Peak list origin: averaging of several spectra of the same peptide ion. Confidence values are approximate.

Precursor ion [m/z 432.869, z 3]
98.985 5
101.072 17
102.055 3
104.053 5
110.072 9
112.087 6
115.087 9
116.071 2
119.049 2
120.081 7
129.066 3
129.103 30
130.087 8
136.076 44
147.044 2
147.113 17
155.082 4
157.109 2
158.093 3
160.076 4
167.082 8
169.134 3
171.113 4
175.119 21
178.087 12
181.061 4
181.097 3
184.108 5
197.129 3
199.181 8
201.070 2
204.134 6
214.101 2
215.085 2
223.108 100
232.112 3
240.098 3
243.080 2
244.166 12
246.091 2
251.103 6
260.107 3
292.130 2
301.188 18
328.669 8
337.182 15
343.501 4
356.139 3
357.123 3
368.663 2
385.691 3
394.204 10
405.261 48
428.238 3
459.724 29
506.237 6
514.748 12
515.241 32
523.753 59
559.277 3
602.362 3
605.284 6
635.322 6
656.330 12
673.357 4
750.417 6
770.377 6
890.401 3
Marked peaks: y(1) +R at 175.12; y(5) at 673.36; y(5) 2+ at 337.18; y(6) 2+ +N at 394.20; y(7) 2+ +M at 459.72; y(8) 2+ +Q at 523.75; y(9) 2+ +Y at 605.28; b(2) +SY at 251.10; y(1)-H2O at 157.11; y(1)-NH3 at 158.09; y(3)-NH3 at 428.24; y(4)-NH3 at 559.28; y(5)-NH3 at 656.33; y(5)-NH3 2+ at 328.67; y(6)-NH3 at 770.38; y(6)-NH3 2+ at 385.69; y(8)-NH3 2+ at 515.24; a(2) at 223.11; internal QM-CO at 232.11; internal MN at 246.09; internal QM at 260.11; internal YQ at 292.13; imm Q at 101.07; imm M at 104.05; imm R-NH3 at 112.09; imm Y at 136.08
Suggested sequence: SYQMNPMNRR (confidence 0.99)
Modifications: none; Intensity explained: 58%; Species: Escherichia coli; Order taken from the database: P6-R9

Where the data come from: Taxonomy: Escherichia coli. Which fragmentation method? HCD.